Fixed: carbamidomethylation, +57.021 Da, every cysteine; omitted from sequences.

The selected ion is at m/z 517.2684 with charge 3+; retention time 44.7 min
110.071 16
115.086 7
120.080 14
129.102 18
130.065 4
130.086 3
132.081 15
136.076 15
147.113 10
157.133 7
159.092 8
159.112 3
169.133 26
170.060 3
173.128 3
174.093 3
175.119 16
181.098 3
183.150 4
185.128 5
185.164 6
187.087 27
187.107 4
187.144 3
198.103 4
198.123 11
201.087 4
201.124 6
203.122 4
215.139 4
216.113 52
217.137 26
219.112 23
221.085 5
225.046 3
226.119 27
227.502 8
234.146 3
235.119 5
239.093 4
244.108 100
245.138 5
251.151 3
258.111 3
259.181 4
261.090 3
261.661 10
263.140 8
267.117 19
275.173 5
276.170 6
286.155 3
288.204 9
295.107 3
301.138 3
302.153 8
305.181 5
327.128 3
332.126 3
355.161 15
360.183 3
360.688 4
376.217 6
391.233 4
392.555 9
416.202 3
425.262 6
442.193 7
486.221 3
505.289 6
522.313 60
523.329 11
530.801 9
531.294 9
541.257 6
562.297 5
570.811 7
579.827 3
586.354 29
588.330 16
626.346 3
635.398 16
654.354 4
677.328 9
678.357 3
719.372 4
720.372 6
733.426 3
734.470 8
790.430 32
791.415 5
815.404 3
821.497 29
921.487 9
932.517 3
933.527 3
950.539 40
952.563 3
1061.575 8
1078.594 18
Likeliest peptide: GWMPQESVLPHLR 99%
PTMs: none | Precursor error: -2.4 ppm | Share of listed intensity explained: 50% | Bonds covered: 11 of 12 | Observed mass: 1548.783 Da | Residues whose order the peaks leave open: G1-W2
Explained peaks: 110.071 imm(H), 159.092 imm(W), 159.112 internal SV-CO, 175.119 y1+, 187.107 internal SV, 198.123 internal PQ-CO, 216.113 a2+, 226.119 internal PQ, 235.119 internal PH, 244.108 b2+, 251.151 internal HL, 261.661 y4++, 288.204 y2+, 355.161 internal PQE, 392.555 y10+++, 425.262 y3+, 442.193 internal PQES, 505.289 y4-NH3+, 522.313 y4+, 530.801 y9-H2O++, 531.294 y9-NH3++, 588.330 y10++, 635.398 y5+, 734.470 y6+, 821.497 y7+, 950.539 y8+, 1061.575 y9-NH3+, 1078.594 y9+

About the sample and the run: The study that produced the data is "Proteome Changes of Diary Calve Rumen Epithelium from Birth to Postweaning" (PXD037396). Sample origin: Bos taurus. Sample conditions: strain: Holstein; material: rumen epithelium. The protease here was trypsin. Data were collected with HCD fragmentation on Q Exactive HF.